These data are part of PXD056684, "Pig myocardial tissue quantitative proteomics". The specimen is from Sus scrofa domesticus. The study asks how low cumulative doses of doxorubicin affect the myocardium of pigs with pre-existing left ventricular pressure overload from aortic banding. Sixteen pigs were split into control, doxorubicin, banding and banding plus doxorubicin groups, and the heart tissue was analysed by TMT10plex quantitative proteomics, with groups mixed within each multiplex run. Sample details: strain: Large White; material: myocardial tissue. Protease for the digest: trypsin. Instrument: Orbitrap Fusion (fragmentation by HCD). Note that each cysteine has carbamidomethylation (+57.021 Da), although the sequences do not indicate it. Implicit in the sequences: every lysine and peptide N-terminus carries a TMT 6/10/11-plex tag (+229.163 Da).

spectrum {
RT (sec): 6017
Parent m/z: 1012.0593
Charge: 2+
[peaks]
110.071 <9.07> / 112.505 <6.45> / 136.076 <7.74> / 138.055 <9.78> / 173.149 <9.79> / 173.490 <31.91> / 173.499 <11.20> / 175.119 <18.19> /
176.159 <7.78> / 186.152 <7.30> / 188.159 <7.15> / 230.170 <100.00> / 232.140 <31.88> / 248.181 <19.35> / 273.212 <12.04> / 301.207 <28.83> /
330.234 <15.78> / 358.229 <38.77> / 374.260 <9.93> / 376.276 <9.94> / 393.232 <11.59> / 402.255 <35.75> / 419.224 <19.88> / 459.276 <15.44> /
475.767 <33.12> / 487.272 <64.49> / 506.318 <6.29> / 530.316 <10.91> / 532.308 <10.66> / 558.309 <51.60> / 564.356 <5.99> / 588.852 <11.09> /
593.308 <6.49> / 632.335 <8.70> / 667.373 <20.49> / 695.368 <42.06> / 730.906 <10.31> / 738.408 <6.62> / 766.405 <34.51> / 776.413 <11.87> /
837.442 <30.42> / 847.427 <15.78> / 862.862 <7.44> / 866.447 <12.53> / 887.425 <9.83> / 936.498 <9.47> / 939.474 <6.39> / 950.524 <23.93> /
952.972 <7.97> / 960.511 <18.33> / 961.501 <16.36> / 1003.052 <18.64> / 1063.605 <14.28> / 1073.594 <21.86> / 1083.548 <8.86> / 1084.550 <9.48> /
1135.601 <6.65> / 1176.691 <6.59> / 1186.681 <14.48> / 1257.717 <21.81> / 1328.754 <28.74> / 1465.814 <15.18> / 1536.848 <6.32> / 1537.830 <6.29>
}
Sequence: QEAHAALILSQSLAEGR, near certain, 99%
Modified residues: only the fixed ones
Calculated monoisotopic mass: 2022.1061 Da
Precursor error: -1.0 ppm
Matched intensity: 64%
Bonds covered: 12 of 16
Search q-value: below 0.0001
Precursor neutral mass: 2022.104 Da
Residues the ladder does not order: S10-Q11, S12-E15
Annotated peaks: Imm-H (110.071), y1 (175.119), cleaved tag (230.170), y2 (232.140), a1 (330.234), b1 (358.229), a2 (459.276), b2 (487.272), a3 (530.316), b8++ (532.308), b3 (558.309), b9++ (588.852), y6 (632.335), a4 (667.373), b4 (695.368), b12-H2O++ (730.906), a5 (738.408), b5 (766.405), b6 (837.442), y8 (847.427), b7 (950.524), y9 (960.511), p-H2O++ (1003.052), b8 (1063.605), y10 (1073.594), b9 (1176.691), y11 (1186.681), y12 (1257.717), y13 (1328.754), y14 (1465.814), y15 (1536.848)